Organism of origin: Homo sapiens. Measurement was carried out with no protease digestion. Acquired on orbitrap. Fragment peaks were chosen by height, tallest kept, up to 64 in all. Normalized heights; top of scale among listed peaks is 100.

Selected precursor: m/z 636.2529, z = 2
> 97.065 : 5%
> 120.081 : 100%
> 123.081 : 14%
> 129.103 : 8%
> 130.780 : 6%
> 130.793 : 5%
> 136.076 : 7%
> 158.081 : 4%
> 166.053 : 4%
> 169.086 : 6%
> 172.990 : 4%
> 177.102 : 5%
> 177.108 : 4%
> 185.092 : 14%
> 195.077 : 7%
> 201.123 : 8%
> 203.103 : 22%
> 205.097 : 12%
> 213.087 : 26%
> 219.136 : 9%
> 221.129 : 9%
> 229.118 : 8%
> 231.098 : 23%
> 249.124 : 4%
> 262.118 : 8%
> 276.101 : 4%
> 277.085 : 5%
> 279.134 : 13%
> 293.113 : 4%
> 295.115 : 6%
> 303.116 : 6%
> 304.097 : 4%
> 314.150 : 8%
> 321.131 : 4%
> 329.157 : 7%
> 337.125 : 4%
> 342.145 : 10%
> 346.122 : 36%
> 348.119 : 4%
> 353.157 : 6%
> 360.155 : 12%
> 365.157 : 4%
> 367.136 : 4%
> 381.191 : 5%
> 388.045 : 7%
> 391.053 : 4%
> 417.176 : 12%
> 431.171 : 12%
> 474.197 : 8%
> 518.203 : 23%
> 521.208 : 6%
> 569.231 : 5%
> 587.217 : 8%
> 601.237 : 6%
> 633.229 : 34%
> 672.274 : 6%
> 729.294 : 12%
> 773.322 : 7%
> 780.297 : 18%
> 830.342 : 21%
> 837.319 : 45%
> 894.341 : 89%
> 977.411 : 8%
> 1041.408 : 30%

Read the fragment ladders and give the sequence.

The precursor at m/z 636.2529, charge 2+, has a neutral mass of 1270.491 Da.

The y series is read from the C-terminus and starts from water plus a proton (19.018):
y1 166.053: +147.035 = M(+15.99)
y3 431.171: +265.118 = a gap that may be H + Q (this step gives no order)
y4 518.203: +87.032 = S
y5 633.229: +115.026 = D
y6 780.297: +147.068 = F
y7 837.319: +57.022 = G
y8 894.341: +57.022 = G
y9 1041.408: +147.067 = F
Remainder from the last y ion to MH+: 230.09 = a gap that may be E + T, or M + V (this step gives no order)

The steps fix [230.09 Da]FGGFDS[265.118 Da]M[Oxidation], where a mass stands for residues that they leave open.

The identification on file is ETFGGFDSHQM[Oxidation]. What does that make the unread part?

- ET: calculated 230.090, observed 230.09
- HQ: calculated 265.117, observed 265.118
Peptide mass: 1270.492 Da (calculated).

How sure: 99%
Fragment annotation: imm F = 120.08 | y8 = 894.34 | y7 = 837.32 | y5 = 633.23 | y9 = 1041.41 | b2-H2O = 213.09 | y4 = 518.20 | b2 = 231.10 | a2 = 203.10 | y8-CH4SO = 830.34 | y6 = 780.30 | internal FG = 205.10 | y3 = 431.17 | b3-H2O = 360.16 | b4-H2O = 417.18 | internal TF-CO = 221.13 | b5-H2O = 474.20 | internal FGG = 262.12 | y9-CH4SO = 977.41 | y7-CH4SO = 773.32 | y9++ = 521.21 | internal SHQ = 353.16 | y2-NH3 = 277.09 | internal FG-CO = 177.10 | y5-CH4SO = 569.23 | internal TF = 249.12 | y2-H2O = 276.10 | y1 = 166.05